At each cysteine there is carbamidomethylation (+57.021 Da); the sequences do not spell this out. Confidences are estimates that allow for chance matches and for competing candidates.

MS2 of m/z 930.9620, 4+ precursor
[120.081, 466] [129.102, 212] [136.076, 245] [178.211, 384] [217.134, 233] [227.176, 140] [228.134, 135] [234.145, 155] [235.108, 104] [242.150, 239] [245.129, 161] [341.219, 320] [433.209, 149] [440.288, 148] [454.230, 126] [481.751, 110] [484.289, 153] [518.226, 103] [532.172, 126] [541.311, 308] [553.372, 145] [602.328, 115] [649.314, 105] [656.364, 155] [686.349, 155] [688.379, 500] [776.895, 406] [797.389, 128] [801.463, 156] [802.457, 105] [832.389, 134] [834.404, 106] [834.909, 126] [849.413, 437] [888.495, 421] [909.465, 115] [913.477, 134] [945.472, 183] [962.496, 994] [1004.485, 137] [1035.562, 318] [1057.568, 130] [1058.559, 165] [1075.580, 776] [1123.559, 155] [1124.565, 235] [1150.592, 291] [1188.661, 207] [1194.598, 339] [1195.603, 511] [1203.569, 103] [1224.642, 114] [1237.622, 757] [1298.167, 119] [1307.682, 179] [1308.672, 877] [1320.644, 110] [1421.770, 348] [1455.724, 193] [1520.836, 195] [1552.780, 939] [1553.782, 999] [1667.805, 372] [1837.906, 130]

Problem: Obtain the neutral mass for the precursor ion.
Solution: (m/z − 1.00728) × 4 = 3719.819 Da.

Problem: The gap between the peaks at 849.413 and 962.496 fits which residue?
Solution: The observed gap, 113.083, agrees with the residue mass of leucine or isoleucine (L/I), 113.084.

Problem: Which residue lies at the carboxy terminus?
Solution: Lysine [K].

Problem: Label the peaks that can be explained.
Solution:
  120.081 imm(F)
  129.102 y1-H2O
  136.076 imm(Y)
  217.134 internal PF-CO
  227.176 internal LI
  228.134 b2
  234.145 y2
  235.108 internal FS
  242.150 internal LQ
  245.129 internal PF
  433.209 internal DFGI
  454.230 b4-NH3
  481.751 b8²⁺
  484.289 y4
  518.226 internal PFASD
  541.311 y5
  686.349 b6
  688.379 y6
  776.895 y14²⁺
  801.463 y7
  802.457 y7 iso1
  832.389 b7-NH3
  834.404 y15²⁺
  834.909 y15²⁺ iso1
  849.413 b7
  888.495 y8
  945.472 b8-NH3
  962.496 b8
  1035.562 y9
  1057.568 b9-H2O
  1058.559 b9-NH3
  1075.580 b9
  1150.592 y10
  1188.661 b10
  1237.622 y11
  1308.672 y12
  1455.724 y13
  1552.780 y14
  1553.782 y14 iso1
  1667.805 y15
  1837.906 y17

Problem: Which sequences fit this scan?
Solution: INDKNTYLILQM(ox)GTDFGIDPFASDFSIFGHISK (very strong)

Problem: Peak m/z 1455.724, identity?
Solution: m/z 1455.724 = y13; the last 13 residues (FASDFSIFGHISK), charge 1+.

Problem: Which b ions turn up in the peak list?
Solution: b2, b6, b7, b8, b9 and b10.